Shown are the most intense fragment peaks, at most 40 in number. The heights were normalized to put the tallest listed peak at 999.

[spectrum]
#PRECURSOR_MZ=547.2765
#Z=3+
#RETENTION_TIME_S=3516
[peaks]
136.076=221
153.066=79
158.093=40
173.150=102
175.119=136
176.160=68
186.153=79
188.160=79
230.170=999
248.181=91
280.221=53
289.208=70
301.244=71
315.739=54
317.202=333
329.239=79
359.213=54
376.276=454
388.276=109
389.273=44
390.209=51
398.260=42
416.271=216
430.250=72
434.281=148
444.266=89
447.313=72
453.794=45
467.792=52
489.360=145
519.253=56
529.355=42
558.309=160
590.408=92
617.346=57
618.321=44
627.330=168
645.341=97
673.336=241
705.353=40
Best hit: (+229.16)-EAQDVYSVESQR (0.99)
Modifications: a TMT 6/10/11-plex tag on the N-terminus | Molecular formula: C66[13C]4H111N18[15N]O26 | Calculated mass: 1638.8052 Da | Precursor error: +1.5 ppm | Explained intensity: 43% | Bonds covered: 9 of 11 | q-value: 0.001 | Organism: Emiliania huxleyi | Stretches of unproven order: V5-Y6, S10-Q11
Annotation:
- 136.08: imm. Y
- 158.09: y(1)-NH3
- 175.12: y(1)
- 230.17: cleaved tag
- 359.21: b(1)
- 390.21: y(3)
- 430.25: b(2)
- 519.25: y(4)
- 558.31: b(3)
- 618.32: y(5)
- 645.34: a(4)
- 673.34: b(4)
- 705.35: y(6)

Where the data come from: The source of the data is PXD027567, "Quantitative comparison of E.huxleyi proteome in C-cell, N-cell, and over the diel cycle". Organism: Emiliania huxleyi. Digest: trypsin. Spectra were acquired by HCD fragmentation; the instrument was Q Exactive HF.